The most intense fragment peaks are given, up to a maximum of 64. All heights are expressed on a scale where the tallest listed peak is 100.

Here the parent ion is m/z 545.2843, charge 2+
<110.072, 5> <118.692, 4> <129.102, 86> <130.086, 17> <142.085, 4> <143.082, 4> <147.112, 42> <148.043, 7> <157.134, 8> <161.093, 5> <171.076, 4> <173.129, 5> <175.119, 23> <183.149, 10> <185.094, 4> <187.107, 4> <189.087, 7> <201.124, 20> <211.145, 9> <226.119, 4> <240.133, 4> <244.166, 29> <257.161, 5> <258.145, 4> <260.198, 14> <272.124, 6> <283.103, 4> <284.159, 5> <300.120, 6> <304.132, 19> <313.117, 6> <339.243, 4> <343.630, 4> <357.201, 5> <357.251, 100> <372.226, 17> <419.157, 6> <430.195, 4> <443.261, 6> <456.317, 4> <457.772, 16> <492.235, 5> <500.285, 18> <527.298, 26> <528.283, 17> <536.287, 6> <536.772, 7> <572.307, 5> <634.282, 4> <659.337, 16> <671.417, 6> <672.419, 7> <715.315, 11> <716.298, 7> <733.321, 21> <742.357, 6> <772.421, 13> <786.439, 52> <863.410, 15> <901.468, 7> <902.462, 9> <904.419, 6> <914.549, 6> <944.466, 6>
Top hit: (+27.99)-M(+15.99)KDNTVPLK
Certainty: good, 90%
Mods: formylation on the N-terminus and oxidation on M1
Calculated monoisotopic mass: 1088.5536 Da
Bonds covered: 7 of 8
Source protein: Bifunctional ligase/repressor BirA (birA, P06709)
Location: 1-9
Taxon: Escherichia coli
Neutral mass: 1088.554 Da
Identified fragments: 147.11 [y1+] | 260.20 [y2+] | 357.25 [y3+] | 456.32 [y4+] | 671.42 [y6+] | 786.44 [y7+] | 457.77 [y8++] | 304.13 [b2+] | 419.16 [b3+] | 733.32 [b6+] | 129.10 [y1-H2O+] | 130.09 [y1-NH3+] | 339.24 [y3-H2O+] | 240.13 [b2-CH4SO+] | 715.32 [b6-H2O+] | 716.30 [b6-NH3+] | 148.04 [a1+] | 536.29 [p-H2O++] | 536.77 [p-NH3++] | 173.13 [internal TV-CO] | 183.15 [internal PL-CO] | 201.12 [internal TV] | 211.15 [internal PL] | 430.20 [internal DNTV]

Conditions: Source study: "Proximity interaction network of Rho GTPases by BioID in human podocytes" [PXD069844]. The sample was prepared from Homo sapiens. The enzyme used for digestion was trypsin. The measurements were made on Orbitrap Fusion.